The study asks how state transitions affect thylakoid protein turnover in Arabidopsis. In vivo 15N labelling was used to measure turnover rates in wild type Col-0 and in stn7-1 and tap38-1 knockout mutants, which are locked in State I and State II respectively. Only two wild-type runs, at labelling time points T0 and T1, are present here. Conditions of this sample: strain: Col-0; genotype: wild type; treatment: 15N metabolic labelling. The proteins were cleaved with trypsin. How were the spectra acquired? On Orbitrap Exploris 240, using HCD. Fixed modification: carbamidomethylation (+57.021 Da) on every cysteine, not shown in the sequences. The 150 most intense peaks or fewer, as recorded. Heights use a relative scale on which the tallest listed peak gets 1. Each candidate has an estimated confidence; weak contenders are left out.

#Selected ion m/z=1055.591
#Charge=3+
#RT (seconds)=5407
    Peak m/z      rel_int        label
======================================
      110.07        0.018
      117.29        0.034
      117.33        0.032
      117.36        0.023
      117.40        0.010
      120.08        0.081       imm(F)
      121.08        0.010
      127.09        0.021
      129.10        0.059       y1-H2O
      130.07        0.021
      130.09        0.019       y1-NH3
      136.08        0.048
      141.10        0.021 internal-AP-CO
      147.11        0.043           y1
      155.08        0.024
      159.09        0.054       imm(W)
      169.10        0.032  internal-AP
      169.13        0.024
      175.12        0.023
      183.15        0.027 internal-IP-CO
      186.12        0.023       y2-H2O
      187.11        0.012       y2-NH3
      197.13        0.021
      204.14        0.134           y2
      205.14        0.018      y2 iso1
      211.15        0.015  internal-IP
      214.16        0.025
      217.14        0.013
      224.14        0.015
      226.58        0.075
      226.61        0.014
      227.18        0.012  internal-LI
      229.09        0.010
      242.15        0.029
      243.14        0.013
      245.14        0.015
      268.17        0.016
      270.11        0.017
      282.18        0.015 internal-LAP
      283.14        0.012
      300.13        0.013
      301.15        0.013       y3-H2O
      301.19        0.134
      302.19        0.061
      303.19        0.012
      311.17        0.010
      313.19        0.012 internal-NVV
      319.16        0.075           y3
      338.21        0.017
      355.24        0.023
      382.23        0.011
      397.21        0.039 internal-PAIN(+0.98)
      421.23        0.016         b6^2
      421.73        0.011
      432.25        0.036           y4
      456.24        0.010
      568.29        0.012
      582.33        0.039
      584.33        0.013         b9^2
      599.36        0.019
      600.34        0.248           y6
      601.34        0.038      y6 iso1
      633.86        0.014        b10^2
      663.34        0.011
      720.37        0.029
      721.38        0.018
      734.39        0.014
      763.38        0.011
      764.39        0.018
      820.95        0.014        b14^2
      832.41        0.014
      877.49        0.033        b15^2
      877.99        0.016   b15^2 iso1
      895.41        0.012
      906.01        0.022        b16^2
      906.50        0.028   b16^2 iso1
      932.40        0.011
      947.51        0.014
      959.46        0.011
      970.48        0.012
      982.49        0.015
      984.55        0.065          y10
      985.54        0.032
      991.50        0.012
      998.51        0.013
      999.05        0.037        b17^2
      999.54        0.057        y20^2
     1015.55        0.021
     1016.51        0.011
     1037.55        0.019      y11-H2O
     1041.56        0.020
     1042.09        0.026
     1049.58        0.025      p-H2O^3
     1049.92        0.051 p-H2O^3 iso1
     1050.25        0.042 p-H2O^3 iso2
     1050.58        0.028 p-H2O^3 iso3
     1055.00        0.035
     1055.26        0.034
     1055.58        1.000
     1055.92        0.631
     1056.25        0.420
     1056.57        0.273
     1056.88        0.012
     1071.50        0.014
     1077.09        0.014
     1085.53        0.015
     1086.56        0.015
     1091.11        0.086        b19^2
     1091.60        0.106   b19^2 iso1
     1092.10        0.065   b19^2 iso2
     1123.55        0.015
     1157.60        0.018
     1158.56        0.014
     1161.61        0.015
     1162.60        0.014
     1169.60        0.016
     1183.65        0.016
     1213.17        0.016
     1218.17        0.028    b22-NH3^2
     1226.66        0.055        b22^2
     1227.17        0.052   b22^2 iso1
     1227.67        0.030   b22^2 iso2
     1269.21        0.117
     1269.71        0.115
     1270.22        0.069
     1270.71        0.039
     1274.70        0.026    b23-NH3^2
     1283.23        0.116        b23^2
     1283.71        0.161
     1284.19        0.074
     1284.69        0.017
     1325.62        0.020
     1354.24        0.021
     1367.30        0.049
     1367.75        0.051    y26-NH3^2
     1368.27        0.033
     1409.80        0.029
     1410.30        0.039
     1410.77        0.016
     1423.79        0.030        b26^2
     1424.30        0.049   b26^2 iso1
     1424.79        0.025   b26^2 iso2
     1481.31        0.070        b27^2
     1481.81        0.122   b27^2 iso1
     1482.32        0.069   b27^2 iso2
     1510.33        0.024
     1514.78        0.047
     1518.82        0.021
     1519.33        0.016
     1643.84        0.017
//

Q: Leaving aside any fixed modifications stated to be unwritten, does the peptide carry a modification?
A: Yes, the peptide carries deamidation on N27.

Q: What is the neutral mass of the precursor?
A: 3163.751 Da; that is (m/z − 1.00728) times 3.

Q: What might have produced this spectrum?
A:
1) NWLRRDLNVVGFGLIGWLAPSSIPAIN(+0.98)GK - secure